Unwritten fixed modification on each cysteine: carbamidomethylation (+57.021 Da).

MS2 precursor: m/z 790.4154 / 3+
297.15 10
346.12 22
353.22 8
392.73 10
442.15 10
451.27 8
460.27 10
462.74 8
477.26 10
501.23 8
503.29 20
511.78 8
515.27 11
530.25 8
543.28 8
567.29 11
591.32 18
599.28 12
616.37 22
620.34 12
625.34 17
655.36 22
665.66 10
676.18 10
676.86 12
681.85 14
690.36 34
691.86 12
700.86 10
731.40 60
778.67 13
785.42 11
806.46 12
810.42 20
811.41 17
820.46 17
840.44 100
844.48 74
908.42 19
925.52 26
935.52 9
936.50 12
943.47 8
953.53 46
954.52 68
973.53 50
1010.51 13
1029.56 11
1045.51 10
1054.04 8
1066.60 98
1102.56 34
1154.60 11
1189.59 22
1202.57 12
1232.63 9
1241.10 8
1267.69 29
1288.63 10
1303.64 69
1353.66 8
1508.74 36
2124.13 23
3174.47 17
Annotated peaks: 840.44: b8, 1066.60: b10, 844.48: y7, 1303.64: y11, 731.40: y6, 973.53: y8, 953.53: b9, 1508.74: b14-NH3, 1102.56: y9, 690.36: b13-NH3 2+, 1267.69: b12, 616.37: y5, 1189.59: y10, 655.36: b6, 503.29: y4, 811.41: b15-NH3 2+, 625.34: b12-H2O 2+, 936.50: b9-NH3, 477.26: b9 2+, 935.52: b9-H2O, 543.28: y9-NH3 2+
Peptide: FVASHIANILNSEELDIQDLK (99%)
PTMs: none; Calculated monoisotopic mass: 2368.2274 Da; Precursor error: -1.3 ppm; Explained intensity: 58%; Backbone bonds with an ion: 11 of 20; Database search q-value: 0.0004; From protein: Apolipoprotein B-100 (APOB, P04114); Location: 592-612; Observed mass: 2368.224 Da; Peptide ends: one end was not made by the enzyme

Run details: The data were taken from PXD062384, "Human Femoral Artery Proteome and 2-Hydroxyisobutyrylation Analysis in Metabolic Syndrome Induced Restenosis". The origin of the sample is Homo sapiens. Digestion protease: trypsin. Instrument of acquisition: timsTOF Pro. Fragment m/z values are singly charged equivalents where a charge could be assigned, and as recorded otherwise.